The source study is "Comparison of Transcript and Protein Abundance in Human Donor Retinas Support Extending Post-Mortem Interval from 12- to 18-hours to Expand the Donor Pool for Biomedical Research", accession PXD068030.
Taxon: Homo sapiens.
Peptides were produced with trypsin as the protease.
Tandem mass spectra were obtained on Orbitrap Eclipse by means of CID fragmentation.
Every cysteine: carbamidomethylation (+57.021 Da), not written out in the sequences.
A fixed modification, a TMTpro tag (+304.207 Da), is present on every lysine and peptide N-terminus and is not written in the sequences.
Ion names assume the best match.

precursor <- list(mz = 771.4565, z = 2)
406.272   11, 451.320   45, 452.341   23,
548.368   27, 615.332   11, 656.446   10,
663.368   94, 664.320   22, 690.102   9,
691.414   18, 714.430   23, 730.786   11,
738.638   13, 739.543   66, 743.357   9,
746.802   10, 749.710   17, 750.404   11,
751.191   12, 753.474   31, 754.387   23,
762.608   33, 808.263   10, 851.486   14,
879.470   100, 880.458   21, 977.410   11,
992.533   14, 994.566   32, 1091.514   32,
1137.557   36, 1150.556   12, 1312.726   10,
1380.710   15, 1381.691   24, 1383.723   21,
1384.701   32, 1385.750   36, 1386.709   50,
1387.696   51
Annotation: 451.32 is y1+, 663.37 is b4+, 750.40 is b5+, 879.47 is b6+, 992.53 is b7+, 994.57 is y6+
Ranked matches: {"SGVN[+0.9840]SELVK": "98%"}
Modifications: deamidation on N4
Monoisotopic mass: 1540.8958 Da
Error: +1.7 ppm
Bond coverage: 6 of 8